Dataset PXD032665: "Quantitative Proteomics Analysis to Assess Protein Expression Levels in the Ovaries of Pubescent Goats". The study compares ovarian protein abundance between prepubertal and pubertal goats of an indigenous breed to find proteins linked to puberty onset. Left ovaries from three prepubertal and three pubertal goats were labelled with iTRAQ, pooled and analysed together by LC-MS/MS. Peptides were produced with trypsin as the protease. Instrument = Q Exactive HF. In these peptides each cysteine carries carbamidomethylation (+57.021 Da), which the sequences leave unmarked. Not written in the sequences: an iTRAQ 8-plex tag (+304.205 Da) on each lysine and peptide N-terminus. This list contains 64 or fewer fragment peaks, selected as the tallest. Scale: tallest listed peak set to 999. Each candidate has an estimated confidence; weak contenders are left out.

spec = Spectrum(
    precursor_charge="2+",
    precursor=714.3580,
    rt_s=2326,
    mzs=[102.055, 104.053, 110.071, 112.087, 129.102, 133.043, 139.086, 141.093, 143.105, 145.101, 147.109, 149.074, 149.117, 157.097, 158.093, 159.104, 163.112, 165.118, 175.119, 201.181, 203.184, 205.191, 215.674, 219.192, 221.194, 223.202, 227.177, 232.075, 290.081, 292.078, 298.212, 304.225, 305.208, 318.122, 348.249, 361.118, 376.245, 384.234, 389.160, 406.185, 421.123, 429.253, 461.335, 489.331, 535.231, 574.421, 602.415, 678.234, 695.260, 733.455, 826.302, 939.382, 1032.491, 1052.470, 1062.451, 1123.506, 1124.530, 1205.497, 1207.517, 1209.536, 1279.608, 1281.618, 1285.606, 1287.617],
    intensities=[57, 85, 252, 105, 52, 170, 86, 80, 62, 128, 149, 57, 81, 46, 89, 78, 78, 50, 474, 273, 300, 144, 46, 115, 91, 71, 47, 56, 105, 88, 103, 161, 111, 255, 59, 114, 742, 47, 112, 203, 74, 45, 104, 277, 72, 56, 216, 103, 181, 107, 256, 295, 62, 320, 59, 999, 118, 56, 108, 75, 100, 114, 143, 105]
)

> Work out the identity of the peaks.
175.119: y1 +R, 406.185: y3 +AC, 535.231: y4 +E, 695.260: y5 +C, 826.302: y6 +M, 939.382: y7 +L, 1052.470: y8 +L, 376.245: b1 +A, 489.331: b2 +L, 602.415: b3 +L, 733.455: b4 +M, 158.093: y1-NH3, 318.122: y2-NH3, 389.160: y3-NH3, 678.234: y5-NH3, 348.249: a1, 461.335: a2, 574.421: a3, 227.177: internal-LL, 232.075: internal-AC, 290.081: internal-CE, 292.078: internal-MC, 361.118: internal-CEA, 421.123: internal-MCE, 102.055: E immonium, 104.053: M immonium, 112.087: R-NH3 immonium, 133.043: C(cam) immonium

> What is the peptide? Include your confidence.
1. ALLMCEACR, probability 0.99

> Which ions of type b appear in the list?
b1, b2, b3 and b4.